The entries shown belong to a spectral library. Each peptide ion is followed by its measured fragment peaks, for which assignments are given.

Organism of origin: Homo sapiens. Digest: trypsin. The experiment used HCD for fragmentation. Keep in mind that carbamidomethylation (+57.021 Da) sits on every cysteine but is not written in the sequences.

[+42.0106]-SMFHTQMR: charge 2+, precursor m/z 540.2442
mz = 110.072; ab = 44.1; annotation = immonium H
mz = 120.082; ab = 38.9; annotation = immonium F
mz = 129.103; ab = 9.9
mz = 136.076; ab = 17.1
mz = 158.093; ab = 6.8; annotation = y1-NH3+
mz = 175.120; ab = 27.3; annotation = y1+
mz = 206.100; ab = 2.7
mz = 215.085; ab = 4.0
mz = 221.104; ab = 2.2; annotation = int. HT-H2O
mz = 230.114; ab = 5.6; annotation = int. TQ
mz = 233.095; ab = 2.2; annotation = a2+
mz = 239.115; ab = 6.7; annotation = int. HT
mz = 243.081; ab = 44.6; annotation = b2-H2O+
mz = 246.127; ab = 2.3
mz = 249.124; ab = 2.5
mz = 251.123; ab = 6.1
mz = 257.140; ab = 6.0; annotation = int. FH-CO
mz = 261.091; ab = 9.8; annotation = b2+
mz = 268.108; ab = 4.3
mz = 284.010; ab = 3.6
mz = 285.136; ab = 21.2; annotation = int. FH
mz = 289.134; ab = 7.0; annotation = y2-NH3+
mz = 299.140; ab = 9.5
mz = 305.136; ab = 2.8
mz = 306.161; ab = 11.8; annotation = y2+
mz = 327.662; ab = 20.3; annotation = y5-H2O++
mz = 336.667; ab = 10.0; annotation = y5++
mz = 349.163; ab = 2.1
mz = 368.174; ab = 2.8
mz = 399.183; ab = 2.2
mz = 401.199; ab = 4.5; annotation = y6-H2O++
mz = 401.695; ab = 3.0
mz = 408.161; ab = 3.4; annotation = b3+
mz = 410.203; ab = 3.0; annotation = y6++
mz = 417.193; ab = 5.4; annotation = y3-NH3+
mz = 434.220; ab = 20.9; annotation = y3+
mz = 480.206; ab = 2.5
mz = 491.243; ab = 5.4
mz = 498.215; ab = 4.3; annotation = int. HTQM
mz = 501.224; ab = 2.8
mz = 517.252; ab = 7.3
mz = 518.242; ab = 6.5; annotation = y4-NH3+
mz = 531.238; ab = 3.8; annotation = prec-H2O++
mz = 535.268; ab = 100.0; annotation = y4+
mz = 545.256; ab = 11.2
mz = 546.242; ab = 2.7
mz = 594.280; ab = 2.5
mz = 612.292; ab = 2.5
mz = 628.292; ab = 2.8
mz = 637.291; ab = 3.3
mz = 645.285; ab = 2.9
mz = 646.277; ab = 2.8
mz = 654.317; ab = 24.7; annotation = y5-H2O+
mz = 655.310; ab = 10.9
mz = 671.304; ab = 2.4
mz = 672.328; ab = 94.5; annotation = y5+
mz = 751.437; ab = 2.6
mz = 756.320; ab = 4.0; annotation = b6-H2O+
mz = 774.324; ab = 2.6; annotation = b6+
mz = 801.389; ab = 5.3; annotation = y6-H2O+
mz = 802.379; ab = 2.8
mz = 804.342; ab = 2.9
mz = 819.397; ab = 37.5; annotation = y6+
mz = 950.447; ab = 3.2
Confidence: 0.99

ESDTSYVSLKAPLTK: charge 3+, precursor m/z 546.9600
mz = 126.055; ab = 15.1
mz = 129.103; ab = 41.1; annotation = y1-H2O+
mz = 130.087; ab = 12.6; annotation = y1-NH3+
mz = 136.076; ab = 90.8; annotation = immonium Y
mz = 147.113; ab = 25.5; annotation = y1+
mz = 171.077; ab = 41.9
mz = 181.061; ab = 14.7
mz = 186.124; ab = 12.5
mz = 189.087; ab = 35.4; annotation = a2+
mz = 199.071; ab = 33.1; annotation = b2-H2O+
mz = 217.082; ab = 21.4; annotation = b2+
mz = 223.108; ab = 25.8; annotation = int. SY-CO
mz = 226.119; ab = 9.2
mz = 235.144; ab = 88.1; annotation = int. YV-CO
mz = 240.098; ab = 8.5
mz = 248.161; ab = 20.0; annotation = y2+
mz = 251.103; ab = 26.0; annotation = int. SY
mz = 261.156; ab = 26.8
mz = 263.139; ab = 22.1; annotation = int. YV
mz = 268.093; ab = 10.8
mz = 278.113; ab = 12.6
mz = 286.103; ab = 9.6
mz = 296.089; ab = 9.7
mz = 314.097; ab = 11.6; annotation = b3-H2O+
mz = 350.171; ab = 10.8; annotation = int. SYV
mz = 360.224; ab = 14.1
mz = 377.183; ab = 10.0
mz = 397.136; ab = 12.6
mz = 415.146; ab = 24.7; annotation = b4-H2O+
mz = 429.277; ab = 41.2; annotation = y8++
mz = 454.970; ab = 12.0
mz = 458.297; ab = 38.7; annotation = y4+
mz = 466.158; ab = 18.3
mz = 468.785; ab = 10.7
mz = 468.928; ab = 11.5
mz = 478.811; ab = 41.6; annotation = y9++
mz = 484.169; ab = 18.6
mz = 511.324; ab = 9.7; annotation = y5-H2O+
mz = 529.342; ab = 31.3
mz = 530.337; ab = 10.5
mz = 560.344; ab = 48.7; annotation = y10++
mz = 583.340; ab = 25.4
mz = 594.854; ab = 10.3; annotation = y11-H2O++
mz = 603.348; ab = 10.2
mz = 603.859; ab = 100.0; annotation = y11++
mz = 629.401; ab = 18.2
mz = 632.872; ab = 16.2
mz = 654.383; ab = 37.3; annotation = y12++
mz = 657.430; ab = 33.5; annotation = y6+
mz = 689.894; ab = 53.2
mz = 702.895; ab = 12.5; annotation = y13-H2O++
mz = 711.895; ab = 17.6; annotation = y13++
mz = 728.469; ab = 13.6
mz = 735.389; ab = 12.8
mz = 770.513; ab = 13.8; annotation = y7+
mz = 771.418; ab = 26.5
mz = 799.508; ab = 14.3
mz = 834.459; ab = 8.7
mz = 857.545; ab = 73.1; annotation = y8+
mz = 920.492; ab = 9.4
mz = 936.564; ab = 16.9
mz = 956.613; ab = 20.7; annotation = y9+
mz = 1019.559; ab = 10.7
mz = 1165.666; ab = 9.7
Confidence: 0.99

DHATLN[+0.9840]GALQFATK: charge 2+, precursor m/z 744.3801
mz = 110.072; ab = 22.5; annotation = immonium H
mz = 120.081; ab = 43.2; annotation = immonium F
mz = 127.087; ab = 9.3
mz = 129.103; ab = 30.6; annotation = y1-H2O+
mz = 130.086; ab = 18.1; annotation = y1-NH3+
mz = 136.076; ab = 20.1
mz = 141.103; ab = 3.5
mz = 147.113; ab = 28.6; annotation = y1+
mz = 155.081; ab = 11.0; annotation = int. AT-H2O
mz = 173.092; ab = 7.9; annotation = int. AT
mz = 173.128; ab = 7.5
mz = 175.119; ab = 42.8
mz = 185.092; ab = 7.8
mz = 187.144; ab = 7.2; annotation = int. TL-CO
mz = 197.129; ab = 3.5; annotation = int. TL-H2O
mz = 201.086; ab = 7.9
mz = 201.124; ab = 8.0
mz = 204.134; ab = 11.4
mz = 215.140; ab = 8.4; annotation = int. TL
mz = 225.099; ab = 17.6; annotation = a2+
mz = 226.119; ab = 3.5
mz = 235.083; ab = 7.7; annotation = b2-H2O+
mz = 236.067; ab = 11.8
mz = 244.093; ab = 3.7; annotation = int. N[+0.9840]GA
mz = 248.161; ab = 12.4; annotation = y2+
mz = 253.093; ab = 100.0; annotation = b2+
mz = 276.135; ab = 8.3; annotation = int. QF
mz = 288.203; ab = 6.1
mz = 306.120; ab = 9.5; annotation = b3-H2O+
mz = 319.198; ab = 8.2; annotation = y3+
mz = 324.130; ab = 52.2; annotation = b3+
mz = 330.145; ab = 6.6
mz = 348.157; ab = 3.8
mz = 369.215; ab = 6.5
mz = 407.169; ab = 19.5; annotation = b4-H2O+
mz = 425.177; ab = 17.3; annotation = b4+
mz = 439.190; ab = 13.7
mz = 466.269; ab = 12.5; annotation = y4+
mz = 499.292; ab = 3.5
mz = 500.294; ab = 6.2
mz = 520.252; ab = 13.7; annotation = b5-H2O+
mz = 526.299; ab = 22.5
mz = 543.325; ab = 6.0
mz = 570.287; ab = 6.4
mz = 594.328; ab = 5.9; annotation = y5+
mz = 726.398; ab = 14.9
mz = 727.366; ab = 10.4
mz = 735.368; ab = 3.7; annotation = prec-H2O++
mz = 768.352; ab = 8.1
mz = 781.346; ab = 7.7; annotation = b8+
mz = 835.467; ab = 18.2; annotation = y8+
mz = 839.387; ab = 13.2
mz = 886.533; ab = 10.8
mz = 887.520; ab = 3.5
mz = 896.430; ab = 6.8
mz = 897.427; ab = 8.9
mz = 950.495; ab = 29.9; annotation = y9+
mz = 1009.501; ab = 6.2
mz = 1011.524; ab = 6.0
mz = 1022.482; ab = 7.6; annotation = b10+
mz = 1063.580; ab = 10.9; annotation = y10+
mz = 1164.626; ab = 16.1; annotation = y11+
mz = 1235.671; ab = 17.5; annotation = y12+
mz = 1241.588; ab = 5.0
Confidence: 0.99

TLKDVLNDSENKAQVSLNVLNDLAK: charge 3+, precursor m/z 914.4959
mz = 129.103; ab = 100.0; annotation = y1-H2O+
mz = 130.086; ab = 6.5; annotation = y1-NH3+
mz = 147.113; ab = 10.1; annotation = y1+
mz = 187.145; ab = 48.4; annotation = a2+
mz = 215.140; ab = 6.9; annotation = b2+
mz = 218.150; ab = 22.2; annotation = y2+
mz = 226.119; ab = 8.6
mz = 243.146; ab = 8.9; annotation = int. NK
mz = 331.235; ab = 21.6; annotation = y3+
mz = 343.161; ab = 8.9; annotation = int. LND
mz = 343.198; ab = 6.7; annotation = int. KDV
mz = 414.235; ab = 7.1; annotation = int. VSLN
mz = 446.262; ab = 6.4; annotation = y4+
mz = 456.282; ab = 9.6; annotation = int. LKDV
mz = 458.262; ab = 43.3; annotation = b4+
mz = 557.331; ab = 37.9; annotation = b5+
mz = 560.305; ab = 19.8; annotation = y5+
mz = 670.417; ab = 22.9; annotation = b6+
mz = 673.391; ab = 34.3; annotation = y6+
mz = 679.851; ab = 6.1
mz = 688.282; ab = 5.9
mz = 706.362; ab = 8.4; annotation = b13-NH3++
mz = 714.872; ab = 20.9; annotation = b13++
mz = 739.366; ab = 6.9
mz = 772.457; ab = 19.6; annotation = y7+
mz = 778.899; ab = 11.0; annotation = b14++
mz = 779.403; ab = 30.4
mz = 804.759; ab = 8.7
mz = 813.817; ab = 6.1
mz = 814.449; ab = 10.3
mz = 814.936; ab = 8.4
mz = 828.434; ab = 10.9; annotation = b15++
mz = 828.935; ab = 27.7
mz = 843.119; ab = 42.6; annotation = y23+++
mz = 886.501; ab = 44.1; annotation = y8+
mz = 899.483; ab = 19.6; annotation = b8+
mz = 908.487; ab = 7.7; annotation = prec-H2O+++
mz = 908.823; ab = 21.8; annotation = prec-NH3+++
mz = 909.153; ab = 50.4; annotation = prec-NH3+++ isotope
mz = 922.006; ab = 10.2; annotation = y17++
mz = 922.496; ab = 34.2
mz = 928.486; ab = 8.9; annotation = b17++
mz = 980.515; ab = 18.5
mz = 985.516; ab = 7.0; annotation = b18++
mz = 999.589; ab = 27.7; annotation = y9+
mz = 1036.546; ab = 24.0; annotation = y19++
mz = 1084.567; ab = 7.7; annotation = y20-NH3++
mz = 1086.623; ab = 81.9; annotation = y10+
mz = 1093.080; ab = 59.3; annotation = y20++
mz = 1142.603; ab = 8.4; annotation = y21++
mz = 1143.617; ab = 19.8
mz = 1185.696; ab = 39.0; annotation = y11+
mz = 1192.123; ab = 11.0
mz = 1200.137; ab = 37.9; annotation = y22++
mz = 1200.631; ab = 69.0; annotation = y22++ isotope
mz = 1206.638; ab = 21.2
mz = 1256.165; ab = 6.8
mz = 1264.191; ab = 8.5; annotation = y23++
mz = 1265.209; ab = 17.0
mz = 1296.712; ab = 9.8; annotation = y12-NH3+
mz = 1313.733; ab = 27.3; annotation = y12+
mz = 1314.757; ab = 22.3
mz = 1384.796; ab = 24.4; annotation = y13+
mz = 2232.633; ab = 7.5
Confidence: 0.99